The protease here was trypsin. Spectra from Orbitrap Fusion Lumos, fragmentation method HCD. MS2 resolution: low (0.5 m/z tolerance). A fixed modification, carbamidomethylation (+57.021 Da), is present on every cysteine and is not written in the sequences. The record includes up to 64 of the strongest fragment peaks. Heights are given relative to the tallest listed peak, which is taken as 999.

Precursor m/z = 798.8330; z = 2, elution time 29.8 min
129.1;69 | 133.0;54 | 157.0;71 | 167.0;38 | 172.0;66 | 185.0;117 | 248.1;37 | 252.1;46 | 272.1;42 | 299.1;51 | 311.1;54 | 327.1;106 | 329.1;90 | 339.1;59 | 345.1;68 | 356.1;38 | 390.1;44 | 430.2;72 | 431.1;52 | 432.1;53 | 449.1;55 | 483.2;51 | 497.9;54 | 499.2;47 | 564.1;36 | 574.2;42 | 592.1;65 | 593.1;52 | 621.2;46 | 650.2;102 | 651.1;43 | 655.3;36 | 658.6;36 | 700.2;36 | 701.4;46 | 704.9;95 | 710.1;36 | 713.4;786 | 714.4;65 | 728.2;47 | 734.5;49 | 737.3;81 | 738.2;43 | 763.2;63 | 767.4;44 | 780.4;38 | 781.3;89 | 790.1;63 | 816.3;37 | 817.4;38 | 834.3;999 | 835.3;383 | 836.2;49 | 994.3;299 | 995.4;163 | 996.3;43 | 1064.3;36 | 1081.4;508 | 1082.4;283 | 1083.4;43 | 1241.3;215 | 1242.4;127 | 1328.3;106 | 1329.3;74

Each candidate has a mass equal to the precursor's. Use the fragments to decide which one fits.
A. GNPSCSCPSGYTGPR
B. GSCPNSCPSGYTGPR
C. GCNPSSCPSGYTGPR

The answer is GNPSCSCPSGYTGPR, option A. How many b and y ions does each candidate match? 17 for A, 11 for B and 11 for C.

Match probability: 99%
Fragment assignments: y1-H2O at 157.0, b2 at 172.0, b3-NH3 at 252.1, y2 at 272.1, y3-H2O at 311.1, y3 at 329.1, b4-NH3 at 339.1, b4 at 356.1, y4 at 430.2, y11²⁺ at 621.2, y6 at 650.2, y6+i at 651.1, y13²⁺ at 713.4, y7 at 737.3, y7+i at 738.2, b7 at 763.2, y8-H2O at 816.3, y8-NH3 at 817.4, y8 at 834.3, y8+i at 835.3, y9 at 994.3, y9+i at 995.4, y10-NH3 at 1064.3, y10 at 1081.4, y10+i at 1082.4, y11 at 1241.3, y11+i at 1242.4, y12 at 1328.3, y12+i at 1329.3